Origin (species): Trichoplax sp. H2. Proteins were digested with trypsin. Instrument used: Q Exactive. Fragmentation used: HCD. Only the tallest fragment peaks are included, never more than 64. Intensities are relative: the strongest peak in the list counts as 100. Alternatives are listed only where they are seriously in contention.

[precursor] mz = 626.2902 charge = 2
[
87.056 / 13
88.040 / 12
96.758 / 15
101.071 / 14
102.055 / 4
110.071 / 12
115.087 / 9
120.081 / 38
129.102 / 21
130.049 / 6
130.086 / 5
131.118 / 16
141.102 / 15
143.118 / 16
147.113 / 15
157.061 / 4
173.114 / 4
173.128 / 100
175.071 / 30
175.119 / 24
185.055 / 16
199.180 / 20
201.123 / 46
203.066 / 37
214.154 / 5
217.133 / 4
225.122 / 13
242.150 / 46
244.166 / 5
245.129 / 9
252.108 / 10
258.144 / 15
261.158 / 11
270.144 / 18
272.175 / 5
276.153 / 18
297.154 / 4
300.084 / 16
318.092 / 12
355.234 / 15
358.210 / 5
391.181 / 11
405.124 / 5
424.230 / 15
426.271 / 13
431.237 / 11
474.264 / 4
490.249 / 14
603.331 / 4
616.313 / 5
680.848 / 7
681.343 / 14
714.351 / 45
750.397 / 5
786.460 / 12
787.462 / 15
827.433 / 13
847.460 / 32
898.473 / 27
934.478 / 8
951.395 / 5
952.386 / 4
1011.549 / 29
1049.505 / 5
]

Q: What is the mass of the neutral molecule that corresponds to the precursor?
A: The value is 1250.566 Da, the product of (m/z − 1.00728) and 2.

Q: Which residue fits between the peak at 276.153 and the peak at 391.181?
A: The distance between the peaks is 115.028, which fits the residue mass of aspartate (D), 115.027.

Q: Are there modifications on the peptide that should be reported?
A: Nope.

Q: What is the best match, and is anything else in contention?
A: DSDSPFIVDEK
Confidence: 99%

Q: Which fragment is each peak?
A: 147.113 = y1, 276.153 = y2, 391.181 = y3, 490.249 = y4, 603.331 = y5, 750.397 = y6, 847.460 = y7, 424.230 = y7²⁺, 934.478 = y8, 1049.505 = y9, 203.066 = b2, 318.092 = b3, 405.124 = b4, 129.102 = y1-H2O, 130.086 = y1-NH3, 258.144 = y2-H2O, 185.055 = b2-H2O, 300.084 = b3-H2O, 88.040 = a1, 175.071 = a2, 358.210 = int PFI, 102.055 = imm(E), 120.081 = imm(F)
Looks chimeric with: IQIALPNEQAR, 2+, precursor 626.85. Ions: 175.119 = y1, 242.150 = b2, 355.234 = b3, 426.271 = b4, 714.351 = y6, 827.433 = y7, 898.473 = y8, 1011.549 = y9